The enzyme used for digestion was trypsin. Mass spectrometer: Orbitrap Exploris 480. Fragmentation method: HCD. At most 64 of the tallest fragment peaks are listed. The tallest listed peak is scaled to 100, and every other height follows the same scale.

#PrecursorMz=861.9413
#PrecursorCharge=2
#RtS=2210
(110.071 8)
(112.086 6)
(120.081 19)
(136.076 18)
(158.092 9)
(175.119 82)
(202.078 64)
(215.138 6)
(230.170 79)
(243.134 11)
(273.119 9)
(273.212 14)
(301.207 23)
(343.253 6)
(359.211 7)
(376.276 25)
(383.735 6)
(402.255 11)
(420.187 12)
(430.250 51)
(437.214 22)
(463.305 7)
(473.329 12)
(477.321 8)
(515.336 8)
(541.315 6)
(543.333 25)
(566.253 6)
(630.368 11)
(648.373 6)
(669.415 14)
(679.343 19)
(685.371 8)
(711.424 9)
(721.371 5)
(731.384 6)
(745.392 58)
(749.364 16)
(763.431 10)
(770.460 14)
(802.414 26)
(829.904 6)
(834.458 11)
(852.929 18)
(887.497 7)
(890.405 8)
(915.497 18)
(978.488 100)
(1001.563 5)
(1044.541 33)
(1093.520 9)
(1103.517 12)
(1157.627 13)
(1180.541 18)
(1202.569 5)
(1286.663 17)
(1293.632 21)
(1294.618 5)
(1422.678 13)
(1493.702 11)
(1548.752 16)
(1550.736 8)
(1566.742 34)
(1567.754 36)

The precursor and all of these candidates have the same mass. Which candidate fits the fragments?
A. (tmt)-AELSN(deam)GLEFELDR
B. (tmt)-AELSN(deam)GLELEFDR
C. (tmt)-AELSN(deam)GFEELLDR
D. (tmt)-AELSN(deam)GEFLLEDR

B, that is, (tmt)-AELSN(deam)GLELEFDR. b and y ion matches: 16 for A, 20 for B, 13 for C and 13 for D.

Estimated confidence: very high
Fragment ions: 112.086 is immonium R-NH3, 120.081 is immonium F, 158.092 is y1-NH3+, 175.119 is y1+, 215.138 is internal EL-CO, 230.170 is whole tag, 243.134 is internal EL, 273.119 is y2-NH3+, 273.212 is a1+, 301.207 is b1+, 402.255 is a2+, 420.187 is y3-NH3+, 430.250 is b2+, 437.214 is y3+, 515.336 is a3+, 543.333 is b3+, 566.253 is y4+, 630.368 is b4+, 679.343 is y5+, 745.392 is b5+, 802.414 is b6+, 852.929 is prec-H2O++, 887.497 is a7+, 915.497 is b7+, 978.488 is y8+, 1044.541 is b8+, 1093.520 is y9+, 1157.627 is b9+, 1180.541 is y10+, 1286.663 is b10+, 1293.632 is y11+, 1422.678 is y12+, 1548.752 is b12+